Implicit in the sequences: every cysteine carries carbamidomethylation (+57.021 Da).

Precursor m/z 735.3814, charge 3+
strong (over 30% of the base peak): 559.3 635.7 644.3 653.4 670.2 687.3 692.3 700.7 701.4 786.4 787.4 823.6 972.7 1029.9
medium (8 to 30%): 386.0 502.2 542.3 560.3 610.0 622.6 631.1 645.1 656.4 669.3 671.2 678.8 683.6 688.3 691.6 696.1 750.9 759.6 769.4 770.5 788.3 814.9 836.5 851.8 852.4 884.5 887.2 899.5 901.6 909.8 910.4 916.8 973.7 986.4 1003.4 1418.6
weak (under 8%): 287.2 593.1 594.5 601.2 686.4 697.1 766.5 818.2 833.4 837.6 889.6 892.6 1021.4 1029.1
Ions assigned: 287.2 = b3 | 386.0 = b4 | 502.2 = y4 or b10^2 | 542.3 = y5-NH3 | 559.3 = y5 | 560.3 = y5 M+1 | 610.0 = b12^2 | 644.3 = b6-H2O or b13-H2O^2 | 653.4 = b13^2 | 669.3 = y6-H2O | 687.3 = y6 | 688.3 = y6 M+1 | 700.7 = b14-H2O^2 | 759.6 = b15^2 | 769.4 = y7-NH3 | 770.5 = y7-NH3 M+1 | 786.4 = y7 | 787.4 = y7 M+1 | 814.9 = b16-NH3^2 or b16-H2O^2 | 823.6 = b16^2 | 836.5 = y16^2 | 852.4 = b17^2 | 899.5 = y8 | 910.4 = y17^2 | 972.7 = b19^2 | 986.4 = y9 | 1003.4 = b10 | 1029.9 = b20^2 | 1418.6 = b14
Best candidate: DGNVFEKGGVNTSIVQGKLNQ
ID confidence: firm
Modified residues: none
Elemental formula: C94H154N28O33
Monoisotopic mass: 2203.1233 Da
Mass error: -0.4 ppm
Explained intensity: 62%
Cleavages seen: 12 of 20
Protein: Probable oxygen-dependent coproporphyrinogen-III oxidase (hem13, Q9UTE2)
Location: 56-76
Taxon: Schizosaccharomyces pombe
Observed mass: 2203.122 Da
Residues the ladder does not order: D1-N3, E6-V10, N11-T12, K18-L19

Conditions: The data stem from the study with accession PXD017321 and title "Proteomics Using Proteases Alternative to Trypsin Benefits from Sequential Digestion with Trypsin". Sample origin: Schizosaccharomyces pombe OY26. Conditions of this sample: strain: oy26; material: whole cell lysate; extract: in-gel digest with AspN. Digested with Asp-N. MS instrument: LTQ Orbitrap Elite | fragmentation: CID. Fragments were measured at unit resolution, so match them within 0.5 m/z.